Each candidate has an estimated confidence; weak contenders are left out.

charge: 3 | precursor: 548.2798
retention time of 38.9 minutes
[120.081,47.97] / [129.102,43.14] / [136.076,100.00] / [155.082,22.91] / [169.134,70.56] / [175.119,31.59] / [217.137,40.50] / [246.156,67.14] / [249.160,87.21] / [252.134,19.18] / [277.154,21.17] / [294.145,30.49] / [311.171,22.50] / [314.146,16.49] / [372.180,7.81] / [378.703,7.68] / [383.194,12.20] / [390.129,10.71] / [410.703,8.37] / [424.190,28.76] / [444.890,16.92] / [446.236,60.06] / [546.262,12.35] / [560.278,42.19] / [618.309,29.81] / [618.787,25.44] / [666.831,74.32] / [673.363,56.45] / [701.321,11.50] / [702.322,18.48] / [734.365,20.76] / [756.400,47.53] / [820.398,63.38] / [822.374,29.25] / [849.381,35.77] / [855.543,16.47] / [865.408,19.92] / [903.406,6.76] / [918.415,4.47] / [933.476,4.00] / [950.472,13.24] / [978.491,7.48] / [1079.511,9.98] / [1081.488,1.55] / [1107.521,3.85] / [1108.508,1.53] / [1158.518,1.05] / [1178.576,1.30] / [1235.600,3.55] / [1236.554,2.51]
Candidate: NPVPGVEKFENQER
Confidence: very strong
Other possibilities: -
Chemical formula: C71H111N21O24; Error: +3.9 ppm; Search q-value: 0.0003; Observed mass: 1641.818 Da
Fragment annotation: 175.119 (y1); 546.262 (y4); 822.374 (y6); 950.472 (y7); 1079.511 (y8); 1178.576 (y9); 1235.600 (y10); 618.309 (y10++); 666.831 (y11++); 444.890 (y11+++); 311.171 (b3); 294.145 (b3-NH3); 383.194 (internal PGVE); 120.081 (F immonium)

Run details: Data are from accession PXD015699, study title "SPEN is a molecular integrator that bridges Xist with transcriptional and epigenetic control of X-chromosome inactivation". The sample comes from Mus musculus. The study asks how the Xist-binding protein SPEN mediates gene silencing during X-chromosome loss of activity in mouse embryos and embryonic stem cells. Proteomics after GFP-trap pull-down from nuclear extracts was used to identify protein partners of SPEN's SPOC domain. Sample details: material: nuclear extract; extract: GFP-trap immunoprecipitate. Peptides were generated by digestion with trypsin. Fragment spectra were generated by HCD and measured on Q Exactive HF-X.